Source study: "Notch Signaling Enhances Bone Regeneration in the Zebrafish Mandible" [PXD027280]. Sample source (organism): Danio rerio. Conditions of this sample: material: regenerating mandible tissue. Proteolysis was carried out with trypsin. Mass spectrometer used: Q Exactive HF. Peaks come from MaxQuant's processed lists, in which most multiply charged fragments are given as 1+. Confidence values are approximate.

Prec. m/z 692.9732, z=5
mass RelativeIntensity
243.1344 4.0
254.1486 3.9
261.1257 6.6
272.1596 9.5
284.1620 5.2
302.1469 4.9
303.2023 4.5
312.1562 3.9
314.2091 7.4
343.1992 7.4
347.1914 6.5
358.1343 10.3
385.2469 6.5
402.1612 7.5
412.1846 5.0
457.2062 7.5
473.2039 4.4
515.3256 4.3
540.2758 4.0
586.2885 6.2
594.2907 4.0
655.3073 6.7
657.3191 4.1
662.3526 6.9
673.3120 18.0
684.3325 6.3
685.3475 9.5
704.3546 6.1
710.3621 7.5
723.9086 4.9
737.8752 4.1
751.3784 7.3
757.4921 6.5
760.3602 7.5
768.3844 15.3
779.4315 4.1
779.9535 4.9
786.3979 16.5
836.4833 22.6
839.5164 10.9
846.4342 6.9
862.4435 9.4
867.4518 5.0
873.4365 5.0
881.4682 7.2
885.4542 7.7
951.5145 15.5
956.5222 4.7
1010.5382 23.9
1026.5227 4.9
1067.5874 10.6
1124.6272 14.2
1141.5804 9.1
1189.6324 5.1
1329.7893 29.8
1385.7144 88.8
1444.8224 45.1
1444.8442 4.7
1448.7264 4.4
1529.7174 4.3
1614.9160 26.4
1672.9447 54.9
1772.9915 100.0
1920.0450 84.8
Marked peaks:
347.19,y3
1329.79,y11
1444.82,y12
1614.92,y14
836.48,y15^2
1772.99,y16
1920.05,y17
272.16,b3
343.20,b4
673.31,b8
786.40,b9
885.45,b10
951.51,y17-H2O^2
254.15,b3-H2O
540.28,b7-H2O
655.31,b8-H2O
768.38,b9-H2O
867.45,b10-H2O
1067.59,b12-H2O
314.21,IVT internal
358.13,DGAN internal
Potential peptides:
* SIAAGGTDIVTVDGANVFTGGLN(+0.98)NYLLRPIIAEK (confidence 85%)
Mods: deamidation on N23 | Share of listed intensity explained: 52% | Observed mass: 3459.830 Da